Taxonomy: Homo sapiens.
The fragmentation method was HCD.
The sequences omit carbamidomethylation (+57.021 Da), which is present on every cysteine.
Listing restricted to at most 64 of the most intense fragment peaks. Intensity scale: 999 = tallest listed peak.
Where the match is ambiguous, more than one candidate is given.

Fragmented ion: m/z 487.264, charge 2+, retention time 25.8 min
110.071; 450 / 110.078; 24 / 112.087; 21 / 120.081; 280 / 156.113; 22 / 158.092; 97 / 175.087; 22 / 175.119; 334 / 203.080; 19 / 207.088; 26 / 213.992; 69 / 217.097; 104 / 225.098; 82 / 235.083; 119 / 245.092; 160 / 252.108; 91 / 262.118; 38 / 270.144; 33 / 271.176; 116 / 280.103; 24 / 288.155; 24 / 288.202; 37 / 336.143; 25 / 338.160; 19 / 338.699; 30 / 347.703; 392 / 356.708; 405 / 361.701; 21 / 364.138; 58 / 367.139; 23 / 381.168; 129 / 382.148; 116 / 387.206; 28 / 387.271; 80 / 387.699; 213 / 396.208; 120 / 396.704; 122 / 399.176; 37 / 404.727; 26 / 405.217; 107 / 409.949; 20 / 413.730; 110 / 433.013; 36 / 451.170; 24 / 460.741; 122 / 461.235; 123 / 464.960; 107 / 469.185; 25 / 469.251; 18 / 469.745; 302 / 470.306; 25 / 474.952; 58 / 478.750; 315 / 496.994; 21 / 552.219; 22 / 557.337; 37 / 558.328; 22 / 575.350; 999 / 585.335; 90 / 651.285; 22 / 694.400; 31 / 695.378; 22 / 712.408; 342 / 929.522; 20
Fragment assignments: 110.071 Imm-H | 112.087 Imm-R-NH3 | 120.081 Imm-F | 158.092 y1-NH3 | 175.119 y1 | 207.088 int(HS-H2O) | 225.098 int(HS) | 245.092 b2-NH3 | 252.108 int(NH) | 262.118 b2 | 270.144 int(STV-H2O) | 271.176 y2-NH3 | 288.155 int(STV) | 288.202 y2 | 347.703 y6-H2O²⁺ | 356.708 y6²⁺ | 381.168 b3-H2O | 382.148 b3-NH3 | 387.271 y3 | 399.176 b3 | 404.727 y7-H2O²⁺ | 405.217 y7-NH3²⁺ | 413.730 y7²⁺ | 469.185 b4-NH3 | 470.306 y4-H2O | 478.750 parent-NH3²⁺ | 557.337 y5-H2O | 558.328 y5-NH3 | 575.350 y5 | 694.400 y6-H2O | 695.378 y6-NH3 | 712.408 y6
ID: FNHSTVLR (prob. 99%)
Modifications: none
Chemical formula: C43H68N14O12
Cleavages seen: 6 of 7
From protein: Zinc finger protein 250 (ZNF250, P15622)
Location: 320-327
Observed mass: 972.513 Da